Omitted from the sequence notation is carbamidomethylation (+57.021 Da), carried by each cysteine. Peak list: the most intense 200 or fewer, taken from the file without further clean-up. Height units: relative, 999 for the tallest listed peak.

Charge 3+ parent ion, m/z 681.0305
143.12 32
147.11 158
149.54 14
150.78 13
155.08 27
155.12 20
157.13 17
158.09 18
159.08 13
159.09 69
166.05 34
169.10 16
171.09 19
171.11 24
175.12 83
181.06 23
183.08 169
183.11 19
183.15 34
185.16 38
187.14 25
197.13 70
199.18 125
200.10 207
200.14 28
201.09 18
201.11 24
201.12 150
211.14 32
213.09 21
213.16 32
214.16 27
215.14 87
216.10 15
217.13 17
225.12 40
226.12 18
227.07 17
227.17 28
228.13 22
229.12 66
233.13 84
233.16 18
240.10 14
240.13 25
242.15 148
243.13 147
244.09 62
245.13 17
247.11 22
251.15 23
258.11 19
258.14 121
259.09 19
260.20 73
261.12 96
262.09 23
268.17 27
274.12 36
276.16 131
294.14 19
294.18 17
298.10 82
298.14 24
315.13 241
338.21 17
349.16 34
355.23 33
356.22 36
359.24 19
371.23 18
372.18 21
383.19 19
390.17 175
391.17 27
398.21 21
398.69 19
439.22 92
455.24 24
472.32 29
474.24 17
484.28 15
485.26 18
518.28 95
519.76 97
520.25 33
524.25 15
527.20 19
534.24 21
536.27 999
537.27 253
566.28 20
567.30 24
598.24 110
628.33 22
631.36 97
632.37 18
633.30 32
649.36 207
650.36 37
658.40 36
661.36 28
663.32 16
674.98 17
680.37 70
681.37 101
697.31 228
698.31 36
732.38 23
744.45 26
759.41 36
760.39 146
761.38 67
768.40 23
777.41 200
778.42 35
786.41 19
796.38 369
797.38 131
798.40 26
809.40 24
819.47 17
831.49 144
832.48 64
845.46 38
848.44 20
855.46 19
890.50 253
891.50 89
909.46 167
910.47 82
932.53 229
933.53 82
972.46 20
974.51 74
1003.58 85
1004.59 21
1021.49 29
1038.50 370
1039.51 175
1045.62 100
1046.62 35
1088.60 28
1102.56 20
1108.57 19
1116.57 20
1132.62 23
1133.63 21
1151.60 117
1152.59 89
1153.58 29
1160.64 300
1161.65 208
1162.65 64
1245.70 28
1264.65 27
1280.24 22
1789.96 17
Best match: NM(ox)GAHAVVLELLQIPYEK
P(correct): 99%
Modifications: oxidation on M2
Chemical formula: C92H149N23O27S
Precursor error: -0.8 ppm
Share of listed intensity explained: 60%
Cleavages seen: 14 of 17
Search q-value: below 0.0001
Protein: Inositol 1,4,5-trisphosphate-gated calcium channel ITPR1 (Itpr1, P11881)
Position in protein: 1207-1224
Species: Mus musculus
Fragment assignments: 143.12 internal-AV-CO, 147.11 y_1, 171.11 internal-AV, 183.15 internal-IP-CO, 185.16 internal-VL-CO, 199.18 internal-LL-CO, 211.14 internal-IP, 213.16 internal-VL, 214.16 internal-LQ-CO, 215.14 internal-LE-CO, 225.12 internal-LE-H2O, 227.17 internal-LL, 233.13 internal-PY-CO, 242.15 internal-LQ, 243.13 internal-LE, 258.14 y_2-H2O, 261.12 internal-PY, 262.09 b_2, 276.16 y_2, 338.21 internal-LEL-H2O, 349.16 b_7 2+, 355.23 internal-LLQ, 356.22 internal-LEL, 390.17 internal-PYE, 391.17 internal-PYE iso1, 398.69 b_8 2+, 439.22 y_3, 455.24 b_9 2+, 484.28 internal-ELLQ, 519.76 b_10 2+, 520.25 b_10 2+ iso1, 527.20 b_5, 534.24 b_6-CH4SO, 536.27 y_4, 537.27 y_4 iso1, 567.30 b_11-H2O 2+, 598.24 b_6, 649.36 y_5, 650.36 y_5 iso1, 697.31 b_7, 698.31 b_7 iso1, 732.38 b_8-CH4SO, 759.41 y_6-H2O, 760.39 y_6-NH3, 777.41 y_6, 778.42 y_6 iso1, 796.38 b_8, 797.38 b_8 iso1, 845.46 b_9-CH4SO, 890.50 y_7, 891.50 y_7 iso1, 909.46 b_9, 910.47 b_9 iso1, 974.51 b_10-CH4SO, 1003.58 y_8, 1004.59 y_8 iso1, 1021.49 b_10-NH3, 1038.50 b_10, 1039.51 b_10 iso1, 1132.62 y_9, 1133.63 y_9 iso1, 1151.60 b_11, 1152.59 b_11 iso1, 1245.70 y_10

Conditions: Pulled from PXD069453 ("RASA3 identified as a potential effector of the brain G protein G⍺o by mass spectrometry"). Organism: Mus musculus. Protease: trypsin. Run on Q Exactive Plus, fragmented with HCD.